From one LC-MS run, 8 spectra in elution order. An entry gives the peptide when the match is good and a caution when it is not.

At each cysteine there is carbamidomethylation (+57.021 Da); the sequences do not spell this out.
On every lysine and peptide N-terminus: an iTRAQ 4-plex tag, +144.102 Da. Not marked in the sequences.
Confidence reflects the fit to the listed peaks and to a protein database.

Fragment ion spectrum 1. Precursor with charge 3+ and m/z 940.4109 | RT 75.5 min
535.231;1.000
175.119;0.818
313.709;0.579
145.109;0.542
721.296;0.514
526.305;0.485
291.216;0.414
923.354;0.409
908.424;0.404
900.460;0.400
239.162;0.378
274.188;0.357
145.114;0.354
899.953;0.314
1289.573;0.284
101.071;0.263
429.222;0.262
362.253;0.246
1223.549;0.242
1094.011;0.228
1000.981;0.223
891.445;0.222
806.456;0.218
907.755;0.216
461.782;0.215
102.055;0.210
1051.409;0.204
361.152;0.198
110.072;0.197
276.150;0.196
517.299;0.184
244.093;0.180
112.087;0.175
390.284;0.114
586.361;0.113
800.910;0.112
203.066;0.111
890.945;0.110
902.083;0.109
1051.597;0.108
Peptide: MGSDGESDQASATSSDEVQS[Phospho]PVRVR, probability 0.90
Cleavages seen: 8 of 24
Order not fixed by the main ion series: G2-D4, G5-E6, S7-D8, A10-S20, P21-R23
Peak annotations:
535.231;1.000 (b4)
175.119;0.818 (y1)
313.709;0.579 (y5^2)
145.109;0.542 (tag ion)
721.296;0.514 (b6)
526.305;0.485 (y9-98^2)
291.216;0.414 (?)
923.354;0.409 (b8)
908.424;0.404 (?)
900.460;0.400 (y17-98^2 isotope)
239.162;0.378 (?)
274.188;0.357 (y2)
145.114;0.354 (?)
899.953;0.314 (y17-98^2)
1289.573;0.284 (?)
101.071;0.263 (imm Q)
429.222;0.262 (?)
362.253;0.246 (?)
1223.549;0.242 (y24-98^2)
1094.011;0.228 (y21-98^2)
1000.981;0.223 (y19-98^2)
891.445;0.222 (?)
806.456;0.218 (?)
907.755;0.216 (prec-98^3)
461.782;0.215 (y8-98^2)
102.055;0.210 (imm E)
1051.409;0.204 (b9)
361.152;0.198 (?)
110.072;0.197 (?)
276.150;0.196 (b1)
517.299;0.184 (?)
244.093;0.180 (int(DQ))
112.087;0.175 (imm R-17)
390.284;0.114 (?)
586.361;0.113 (?)
800.910;0.112 (?)
203.066;0.111 (int(SD))
890.945;0.110 (?)
902.083;0.109 (?)
1051.597;0.108 (y9-98)

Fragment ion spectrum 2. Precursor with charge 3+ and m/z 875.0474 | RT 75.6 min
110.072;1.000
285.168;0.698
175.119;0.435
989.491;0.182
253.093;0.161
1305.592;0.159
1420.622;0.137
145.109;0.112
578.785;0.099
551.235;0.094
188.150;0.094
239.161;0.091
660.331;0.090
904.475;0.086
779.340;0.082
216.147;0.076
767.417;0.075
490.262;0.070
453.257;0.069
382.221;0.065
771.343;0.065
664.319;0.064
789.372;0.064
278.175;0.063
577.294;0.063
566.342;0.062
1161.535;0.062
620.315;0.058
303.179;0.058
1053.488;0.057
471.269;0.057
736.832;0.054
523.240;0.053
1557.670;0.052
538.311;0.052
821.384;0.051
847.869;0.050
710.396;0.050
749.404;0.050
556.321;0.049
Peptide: AS[Phospho]PALGSGHHDGSGDSLEM[Oxidation]SSLDR, probability 0.99
Cleavages seen: 7 of 23
Order not fixed by the main ion series: S2-A4, G6-D15, S16-M19, S21-D23
Peak annotations:
110.072;1.000 (imm H)
285.168;0.698 (b2-98)
175.119;0.435 (y1)
989.491;0.182 (y9-64)
253.093;0.161 (int(HD))
1305.592;0.159 (y13-64)
1420.622;0.137 (y14-64)
145.109;0.112 (tag ion)
578.785;0.099 (b11-98^2)
551.235;0.094 (b4)
188.150;0.094 (a1)
239.161;0.091 (?)
660.331;0.090 (y6-64)
904.475;0.086 (b9-98)
779.340;0.082 (?)
216.147;0.076 (b1)
767.417;0.075 (b8-98)
490.262;0.070 (y4)
453.257;0.069 (b4-98)
382.221;0.065 (b3-98)
771.343;0.065 (?)
664.319;0.064 (b5)
789.372;0.064 (y7-64)
278.175;0.063 (?)
577.294;0.063 (y5)
566.342;0.062 (b5-98)
1161.535;0.062 (y11-64)
620.315;0.058 (?)
303.179;0.058 (?)
1053.488;0.057 (y9)
471.269;0.057 (?)
736.832;0.054 (b15-98^2)
523.240;0.053 (a4)
1557.670;0.052 (y15-64)
538.311;0.052 (?)
821.384;0.051 (?)
847.869;0.050 (?)
710.396;0.050 (b7-98)
749.404;0.050 (?)
556.321;0.049 (?)

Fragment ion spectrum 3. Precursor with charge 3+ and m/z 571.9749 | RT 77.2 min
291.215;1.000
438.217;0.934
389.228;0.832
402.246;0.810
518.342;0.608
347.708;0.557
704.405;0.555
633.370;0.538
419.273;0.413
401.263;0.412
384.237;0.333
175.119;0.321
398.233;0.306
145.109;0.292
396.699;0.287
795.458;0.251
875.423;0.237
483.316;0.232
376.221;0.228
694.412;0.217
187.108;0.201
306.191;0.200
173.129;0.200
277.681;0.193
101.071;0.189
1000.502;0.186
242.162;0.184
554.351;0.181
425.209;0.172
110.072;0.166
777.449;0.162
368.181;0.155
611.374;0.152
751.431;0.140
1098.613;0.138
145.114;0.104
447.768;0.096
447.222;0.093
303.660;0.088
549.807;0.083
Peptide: RLS[Phospho]AGTTVADVQK, probability 0.99
Cleavages seen: 5 of 12
Order not fixed by the main ion series: R1-V8
Peak annotations:
291.215;1.000 (y1)
438.217;0.934 (?)
389.228;0.832 (?)
402.246;0.810 (?)
518.342;0.608 (y3)
347.708;0.557 (?)
704.405;0.555 (y5)
633.370;0.538 (y4)
419.273;0.413 (y2)
401.263;0.412 (y2-18)
384.237;0.333 (?)
175.119;0.321 (?)
398.233;0.306 (?)
145.109;0.292 (tag ion)
396.699;0.287 (b6-18^2)
795.458;0.251 (?)
875.423;0.237 (?)
483.316;0.232 (b3-98)
376.221;0.228 (?)
694.412;0.217 (?)
187.108;0.201 (?)
306.191;0.200 (b5-98^2)
173.129;0.200 (?)
277.681;0.193 (b4-98^2)
101.071;0.189 (imm Q)
1000.502;0.186 (?)
242.162;0.184 (b3-98^2)
554.351;0.181 (b4-98)
425.209;0.172 (?)
110.072;0.166 (?)
777.449;0.162 (?)
368.181;0.155 (?)
611.374;0.152 (b5-98)
751.431;0.140 (?)
1098.613;0.138 (b10-98)
145.114;0.104 (?)
447.768;0.096 (?)
447.222;0.093 (b7-18^2)
303.660;0.088 (?)
549.807;0.083 (b10-98^2)

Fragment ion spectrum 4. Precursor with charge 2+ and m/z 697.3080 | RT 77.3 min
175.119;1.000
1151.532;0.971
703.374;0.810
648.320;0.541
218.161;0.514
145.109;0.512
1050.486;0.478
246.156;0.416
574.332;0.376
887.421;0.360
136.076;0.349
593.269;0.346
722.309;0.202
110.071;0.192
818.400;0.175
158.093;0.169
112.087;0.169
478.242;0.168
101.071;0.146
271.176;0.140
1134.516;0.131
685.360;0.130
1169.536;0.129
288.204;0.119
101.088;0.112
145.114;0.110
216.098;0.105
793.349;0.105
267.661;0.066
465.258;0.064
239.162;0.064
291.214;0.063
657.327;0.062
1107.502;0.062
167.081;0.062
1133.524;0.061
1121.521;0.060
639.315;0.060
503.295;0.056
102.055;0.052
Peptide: TYS[Phospho]DEASQLR, probability 0.99
Cleavages seen: 7 of 9
Order not fixed by the main ion series: Y2-S3, S7-Q8
Peak annotations:
175.119;1.000 (y1)
1151.532;0.971 (?)
703.374;0.810 (y6)
648.320;0.541 (prec-98^2)
218.161;0.514 (a1)
145.109;0.512 (tag ion)
1050.486;0.478 (y9-98)
246.156;0.416 (b1)
574.332;0.376 (y5)
887.421;0.360 (y8-98)
136.076;0.349 (imm Y)
593.269;0.346 (b4-98)
722.309;0.202 (b5-98)
110.071;0.192 (?)
818.400;0.175 (y7)
158.093;0.169 (y1-17)
112.087;0.169 (imm R-17)
478.242;0.168 (b3-98)
101.071;0.146 (imm Q)
271.176;0.140 (y2-17)
1134.516;0.131 (?)
685.360;0.130 (y6-18)
1169.536;0.129 (?)
288.204;0.119 (y2)
101.088;0.112 (?)
145.114;0.110 (?)
216.098;0.105 (int(SQ))
793.349;0.105 (b6-98)
267.661;0.066 (?)
465.258;0.064 (?)
239.162;0.064 (?)
291.214;0.063 (?)
657.327;0.062 (?)
1107.502;0.062 (?)
167.081;0.062 (?)
1133.524;0.061 (?)
1121.521;0.060 (b9-98)
639.315;0.060 (?)
503.295;0.056 (y4)
102.055;0.052 (imm E)

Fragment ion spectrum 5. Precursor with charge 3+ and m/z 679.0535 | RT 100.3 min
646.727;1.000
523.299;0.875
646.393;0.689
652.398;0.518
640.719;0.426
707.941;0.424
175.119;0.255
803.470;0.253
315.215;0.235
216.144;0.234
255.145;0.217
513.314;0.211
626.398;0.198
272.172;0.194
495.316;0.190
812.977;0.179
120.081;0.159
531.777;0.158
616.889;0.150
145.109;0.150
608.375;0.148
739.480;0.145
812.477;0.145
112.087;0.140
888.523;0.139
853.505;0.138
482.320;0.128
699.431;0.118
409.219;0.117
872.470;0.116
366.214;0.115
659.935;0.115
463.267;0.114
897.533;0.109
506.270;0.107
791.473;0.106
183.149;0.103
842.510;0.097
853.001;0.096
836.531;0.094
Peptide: AVPGRRPILQLS[Phospho]PPGPR, probability 0.90
Cleavages seen: 6 of 16
Order not fixed by the main ion series: P3-Q10, L11-S12, P13-G15
Peak annotations:
646.727;1.000 (prec-98^3 isotope)
523.299;0.875 (y5)
646.393;0.689 (prec-98^3)
652.398;0.518 (?)
640.719;0.426 (?)
707.941;0.424 (b12-98^2)
175.119;0.255 (y1)
803.470;0.253 (?)
315.215;0.235 (b2)
216.144;0.234 (b1)
255.145;0.217 (y2-17)
513.314;0.211 (?)
626.398;0.198 (?)
272.172;0.194 (y2)
495.316;0.190 (?)
812.977;0.179 (?)
120.081;0.159 (?)
531.777;0.158 (?)
616.889;0.150 (b10^2)
145.109;0.150 (tag ion)
608.375;0.148 (?)
739.480;0.145 (?)
812.477;0.145 (?)
112.087;0.140 (imm R-17)
888.523;0.139 (?)
853.505;0.138 (?)
482.320;0.128 (?)
699.431;0.118 (?)
409.219;0.117 (y4-17)
872.470;0.116 (?)
366.214;0.115 (?)
659.935;0.115 (?)
463.267;0.114 (?)
897.533;0.109 (?)
506.270;0.107 (y5-17)
791.473;0.106 (?)
183.149;0.103 (?)
842.510;0.097 (?)
853.001;0.096 (?)
836.531;0.094 (?)

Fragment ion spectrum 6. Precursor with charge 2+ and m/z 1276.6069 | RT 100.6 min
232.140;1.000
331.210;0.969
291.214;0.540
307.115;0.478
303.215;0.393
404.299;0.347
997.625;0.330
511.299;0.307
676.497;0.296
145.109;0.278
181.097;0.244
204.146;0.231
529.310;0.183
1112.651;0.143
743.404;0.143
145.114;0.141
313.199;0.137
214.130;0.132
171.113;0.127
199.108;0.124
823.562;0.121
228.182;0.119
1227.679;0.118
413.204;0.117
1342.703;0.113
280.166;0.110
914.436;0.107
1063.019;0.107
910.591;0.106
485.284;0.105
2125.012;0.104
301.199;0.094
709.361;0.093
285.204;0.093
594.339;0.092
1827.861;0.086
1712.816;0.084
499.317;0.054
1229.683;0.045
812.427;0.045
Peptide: SVPTVDS[Phospho]GNEDDDSSFKIK, probability 0.99
Cleavages seen: 13 of 18
Order not fixed by the main ion series: P3-T4, V5-D6, S7-E10
Peak annotations:
232.140;1.000 (b1)
331.210;0.969 (b2)
291.214;0.540 (y1)
307.115;0.478 (?)
303.215;0.393 (a2)
404.299;0.347 (y2)
997.625;0.330 (y6)
511.299;0.307 (b4-18)
676.497;0.296 (y3)
145.109;0.278 (tag ion)
181.097;0.244 (int(PT-18))
204.146;0.231 (a1)
529.310;0.183 (b4)
1112.651;0.143 (y7)
743.404;0.143 (b6)
145.114;0.141 (?)
313.199;0.137 (b2-18)
214.130;0.132 (?)
171.113;0.127 (int(PT-28))
199.108;0.124 (int(PT))
823.562;0.121 (y4)
228.182;0.119 (?)
1227.679;0.118 (y8)
413.204;0.117 (int(PTVD))
1342.703;0.113 (y9)
280.166;0.110 (?)
914.436;0.107 (?)
1063.019;0.107 (?)
910.591;0.106 (y5)
485.284;0.105 (?)
2125.012;0.104 (?)
301.199;0.094 (?)
709.361;0.093 (?)
285.204;0.093 (?)
594.339;0.092 (int(SSFK))
1827.861;0.086 (?)
1712.816;0.084 (?)
499.317;0.054 (?)
1229.683;0.045 (?)
812.427;0.045 (b7-98)

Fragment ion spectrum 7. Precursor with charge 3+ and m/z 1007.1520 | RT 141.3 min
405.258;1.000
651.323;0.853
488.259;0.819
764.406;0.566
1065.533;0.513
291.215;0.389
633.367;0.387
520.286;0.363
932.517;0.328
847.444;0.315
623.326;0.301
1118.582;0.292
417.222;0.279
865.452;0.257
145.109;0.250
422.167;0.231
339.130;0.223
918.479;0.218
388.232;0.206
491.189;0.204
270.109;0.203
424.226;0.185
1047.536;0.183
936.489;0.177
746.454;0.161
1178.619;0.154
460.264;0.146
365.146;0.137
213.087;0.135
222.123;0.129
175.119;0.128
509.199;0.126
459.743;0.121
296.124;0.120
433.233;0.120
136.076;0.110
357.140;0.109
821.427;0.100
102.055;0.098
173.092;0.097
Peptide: TGNAYLTAELST[Phospho]PDGSVADGEILDNK, probability 0.60 or TGNAYLTAELS[Phospho]TPDGSVADGEILDNK, probability 0.20 or TGNAYLTAELSTPDGS[Phospho]VADGEILDNK, probability 0.20
Peak annotations for the leading candidate:
405.258;1.000 (y2)
651.323;0.853 (b5)
488.259;0.819 (b4)
764.406;0.566 (b6)
1065.533;0.513 (b9)
291.215;0.389 (y1)
633.367;0.387 (y4)
520.286;0.363 (y3)
932.517;0.328 (y7)
847.444;0.315 (b7-18)
623.326;0.301 (a5)
1118.582;0.292 (y9)
417.222;0.279 (b3)
865.452;0.257 (b7)
145.109;0.250 (tag ion)
422.167;0.231 (?)
339.130;0.223 (?)
918.479;0.218 (b8-18)
388.232;0.206 (y2-17)
491.189;0.204 (?)
270.109;0.203 (int(PDG))
424.226;0.185 (?)
1047.536;0.183 (y8)
936.489;0.177 (b8)
746.454;0.161 (y5)
1178.619;0.154 (b10)
460.264;0.146 (a4)
365.146;0.137 (?)
213.087;0.135 (int(PD))
222.123;0.129 (?)
175.119;0.128 (?)
509.199;0.126 (?)
459.743;0.121 (?)
296.124;0.120 (?)
433.233;0.120 (?)
136.076;0.110 (imm Y)
357.140;0.109 (int(PDGS))
821.427;0.100 (?)
102.055;0.098 (imm E)
173.092;0.097 (int(TA))

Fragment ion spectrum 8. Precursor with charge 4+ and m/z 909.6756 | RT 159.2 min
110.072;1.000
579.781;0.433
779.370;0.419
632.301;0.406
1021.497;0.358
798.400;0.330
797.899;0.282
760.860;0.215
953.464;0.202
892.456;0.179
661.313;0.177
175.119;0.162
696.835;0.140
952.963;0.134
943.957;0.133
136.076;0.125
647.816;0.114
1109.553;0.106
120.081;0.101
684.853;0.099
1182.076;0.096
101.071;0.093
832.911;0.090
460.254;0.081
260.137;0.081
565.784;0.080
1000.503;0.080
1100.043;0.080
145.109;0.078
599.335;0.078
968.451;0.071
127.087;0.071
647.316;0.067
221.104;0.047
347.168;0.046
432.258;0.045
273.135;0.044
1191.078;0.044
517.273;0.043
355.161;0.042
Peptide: DSLGDFIEHYAQLGPSS[Phospho]PEQLAAGAEEGGGPRR, probability 0.80 or DSLGDFIEHYAQLGPS[Phospho]SPEQLAAGAEEGGGPRR, probability 0.15
Peak annotations for the leading candidate:
110.072;1.000 (imm H)
579.781;0.433 (b9^2)
779.370;0.419 (b6)
632.301;0.406 (b5)
1021.497;0.358 (b8)
798.400;0.330 (y16^2 isotope)
797.899;0.282 (y16^2)
760.860;0.215 (b12^2)
953.464;0.202 (y20-98^2 isotope)
892.456;0.179 (b7)
661.313;0.177 (b10^2)
175.119;0.162 (y1)
696.835;0.140 (b11^2)
952.963;0.134 (y20-98^2)
943.957;0.133 (?)
136.076;0.125 (imm Y)
647.816;0.114 (?)
1109.553;0.106 (y12-18)
120.081;0.101 (imm F)
684.853;0.099 (y14^2)
1182.076;0.096 (?)
101.071;0.093 (imm Q)
832.911;0.090 (?)
460.254;0.081 (b3)
260.137;0.081 (b1)
565.784;0.080 (?)
1000.503;0.080 (?)
1100.043;0.080 (?)
145.109;0.078 (tag ion)
599.335;0.078 (y6)
968.451;0.071 (y10-17)
127.087;0.071 (?)
647.316;0.067 (?)
221.104;0.047 (?)
347.168;0.046 (b2)
432.258;0.045 (a3)
273.135;0.044 (?)
1191.078;0.044 (?)
517.273;0.043 (b4)
355.161;0.042 (int(PEQ))

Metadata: Origin (species): Mus musculus. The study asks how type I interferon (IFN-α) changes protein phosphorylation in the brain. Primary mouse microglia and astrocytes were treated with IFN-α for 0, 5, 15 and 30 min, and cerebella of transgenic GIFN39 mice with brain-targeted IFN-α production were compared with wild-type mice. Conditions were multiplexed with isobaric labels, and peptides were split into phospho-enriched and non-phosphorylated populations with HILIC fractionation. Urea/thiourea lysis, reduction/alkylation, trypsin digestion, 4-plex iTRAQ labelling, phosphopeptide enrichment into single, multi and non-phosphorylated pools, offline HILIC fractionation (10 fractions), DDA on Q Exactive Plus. Conditions of this sample: material: primary astrocytes; extract: singly phosphorylated peptides; fraction: 2. For digestion, trypsin was used.